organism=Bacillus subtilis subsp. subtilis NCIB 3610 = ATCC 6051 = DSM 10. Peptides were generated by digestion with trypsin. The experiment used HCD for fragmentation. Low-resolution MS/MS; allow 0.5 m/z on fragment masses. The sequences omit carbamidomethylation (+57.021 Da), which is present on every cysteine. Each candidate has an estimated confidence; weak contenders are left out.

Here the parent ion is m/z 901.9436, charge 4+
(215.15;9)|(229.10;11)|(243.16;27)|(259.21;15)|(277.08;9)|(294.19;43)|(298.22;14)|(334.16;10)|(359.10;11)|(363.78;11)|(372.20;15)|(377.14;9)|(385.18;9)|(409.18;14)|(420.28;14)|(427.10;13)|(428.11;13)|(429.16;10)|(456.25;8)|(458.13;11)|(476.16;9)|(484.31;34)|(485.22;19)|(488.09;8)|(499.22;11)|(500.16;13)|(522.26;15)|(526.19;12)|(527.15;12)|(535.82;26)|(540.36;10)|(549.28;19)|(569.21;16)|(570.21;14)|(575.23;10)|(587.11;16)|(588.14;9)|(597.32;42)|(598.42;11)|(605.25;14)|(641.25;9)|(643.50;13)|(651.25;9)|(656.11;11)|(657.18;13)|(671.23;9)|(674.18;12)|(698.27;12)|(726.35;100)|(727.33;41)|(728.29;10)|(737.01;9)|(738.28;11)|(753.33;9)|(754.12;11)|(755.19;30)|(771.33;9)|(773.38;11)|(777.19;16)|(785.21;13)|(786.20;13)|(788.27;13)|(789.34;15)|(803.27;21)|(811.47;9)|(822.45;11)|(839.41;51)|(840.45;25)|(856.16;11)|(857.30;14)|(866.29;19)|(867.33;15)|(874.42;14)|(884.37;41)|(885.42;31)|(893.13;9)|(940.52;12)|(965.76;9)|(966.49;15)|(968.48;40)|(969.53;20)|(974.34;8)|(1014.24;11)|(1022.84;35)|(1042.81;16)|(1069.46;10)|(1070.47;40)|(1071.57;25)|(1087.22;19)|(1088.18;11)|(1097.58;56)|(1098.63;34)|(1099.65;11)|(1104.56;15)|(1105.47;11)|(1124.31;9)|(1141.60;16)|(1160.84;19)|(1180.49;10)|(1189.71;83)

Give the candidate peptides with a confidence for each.
RDIVLELEEMGFEIEASHHEVAPGQHEIDFK
Certainty: near certain, 99%

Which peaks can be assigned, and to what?
y2 294.19, y3 409.18, y4 522.26, y5 651.25, y6 788.27, y9 1070.47, y10 1141.60, y18++ 1022.84, y19++ 1087.22, b3 385.18, b4 484.31, b5 597.32, b6 726.35, b6++ 363.78, b7 839.41, b7++ 420.28, b8 968.48, b9 1097.58, b9++ 549.28, b11++ 643.50, y2-NH3 277.08, y6-NH3 771.33, a4 456.25, a7 811.47, b7-NH3 or y14++ 822.45, b5 isotope 598.42, b6 isotope 727.33, b7 isotope 840.45, b8 isotope 969.53, y9 isotope 1071.57, b9 isotope 1098.63

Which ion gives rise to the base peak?
That peak, m/z 726.35, is b6: the first 6 residues (RDIVLE), charge 1+.